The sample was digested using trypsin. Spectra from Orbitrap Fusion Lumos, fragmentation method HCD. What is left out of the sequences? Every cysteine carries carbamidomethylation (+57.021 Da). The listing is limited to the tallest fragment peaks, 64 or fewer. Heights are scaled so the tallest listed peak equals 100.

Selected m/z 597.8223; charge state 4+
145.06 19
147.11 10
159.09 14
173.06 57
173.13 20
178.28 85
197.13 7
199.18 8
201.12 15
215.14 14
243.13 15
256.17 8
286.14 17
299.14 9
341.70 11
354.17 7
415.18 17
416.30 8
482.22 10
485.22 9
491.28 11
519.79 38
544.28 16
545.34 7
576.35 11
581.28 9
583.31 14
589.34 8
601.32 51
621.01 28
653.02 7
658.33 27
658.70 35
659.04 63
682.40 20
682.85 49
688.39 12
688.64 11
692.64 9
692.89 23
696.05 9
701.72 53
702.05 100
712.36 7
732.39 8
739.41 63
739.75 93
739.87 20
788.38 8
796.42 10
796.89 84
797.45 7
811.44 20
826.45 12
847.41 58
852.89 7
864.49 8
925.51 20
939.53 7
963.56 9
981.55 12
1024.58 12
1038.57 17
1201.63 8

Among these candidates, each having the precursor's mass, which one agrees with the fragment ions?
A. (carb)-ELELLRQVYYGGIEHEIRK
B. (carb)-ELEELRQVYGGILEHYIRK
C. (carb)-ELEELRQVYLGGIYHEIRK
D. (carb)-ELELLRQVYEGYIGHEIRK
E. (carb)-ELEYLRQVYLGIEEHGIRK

Which one? A, (carb)-ELELLRQVYYGGIEHEIRK. Matched b and y ion counts: 27 for A, 9 for B, 12 for C, 22 for D and 13 for E.

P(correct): 0.90
Ions assigned: 702.05 (y17(3+) 13C); 739.75 (y18(3+) 13C); 659.04 (y16(3+) 13C); 739.41 (y18(3+)); 173.06 (b1); 701.72 (y17(3+)); 601.32 (y10(2+)); 682.85 (y11(2+)); 519.79 (y9(2+)); 658.70 (y16(3+)); 621.01 (y15(3+)); 658.33 (b16(3+)); 811.44 (y6); 682.40 (y5); 925.51 (b7); 145.06 (a1); 415.18 (b3); 1038.57 (y9); 286.14 (b2); 243.13 (LE internal); 583.31 (y14(3+)); 215.14 (LE-CO internal); 981.55 (y8); 1024.58 (b8); 491.28 (y8(2+)); 341.70 (y5(2+)); 147.11 (y1); 796.42 (y13(2+)); 732.39 (y12(2+)); 1201.63 (y10); 416.30 (y3); 545.34 (y4); 797.45 (b6)